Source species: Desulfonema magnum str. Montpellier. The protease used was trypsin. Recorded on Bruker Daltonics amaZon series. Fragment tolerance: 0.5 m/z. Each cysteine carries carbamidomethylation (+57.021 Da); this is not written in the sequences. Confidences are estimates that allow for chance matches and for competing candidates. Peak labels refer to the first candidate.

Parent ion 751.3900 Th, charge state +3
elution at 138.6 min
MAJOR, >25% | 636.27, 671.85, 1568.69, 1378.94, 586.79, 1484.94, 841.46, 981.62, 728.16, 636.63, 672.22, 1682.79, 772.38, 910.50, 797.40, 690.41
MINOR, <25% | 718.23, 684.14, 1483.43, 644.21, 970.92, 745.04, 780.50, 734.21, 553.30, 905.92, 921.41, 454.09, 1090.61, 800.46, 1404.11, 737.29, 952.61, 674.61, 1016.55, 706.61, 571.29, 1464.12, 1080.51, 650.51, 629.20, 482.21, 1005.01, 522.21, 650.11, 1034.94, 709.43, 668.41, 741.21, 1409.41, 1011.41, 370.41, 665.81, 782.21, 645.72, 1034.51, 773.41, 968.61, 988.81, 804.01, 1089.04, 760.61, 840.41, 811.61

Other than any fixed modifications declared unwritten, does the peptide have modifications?
None to report.

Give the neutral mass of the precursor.
The expression (m/z − 1.00728) × 3 evaluates to 2251.148 Da.

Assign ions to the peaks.
553.30 (b5-H2O), 571.29 (b5), 586.79 (y12²⁺), 636.27 (y13²⁺), 671.85 (y14²⁺), 684.14 (b6 or y20-H2O³⁺), 709.43 (y7-H2O), 728.16 (y15²⁺ or y21³⁺), 780.50 (b7-NH3), 797.40 (b7), 811.61 (b17-H2O²⁺), 841.46 (y17²⁺), 905.92 (y18²⁺), 910.50 (b8), 970.92 (y19²⁺), 981.62 (b9), 1034.51 (y20²⁺), 1080.51 (b10), 1378.94 (b14), 1568.69 (y16)

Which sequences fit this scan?
ALQEELILAVPGSGFGGPGHFR
ID confidence: firm

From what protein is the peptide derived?
Aminotransferase (aspC, A0A975BNU9), residues 347 to 368.

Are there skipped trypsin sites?
None were missed.

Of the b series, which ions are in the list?
b5, b7, b8, b9, b10 and b14.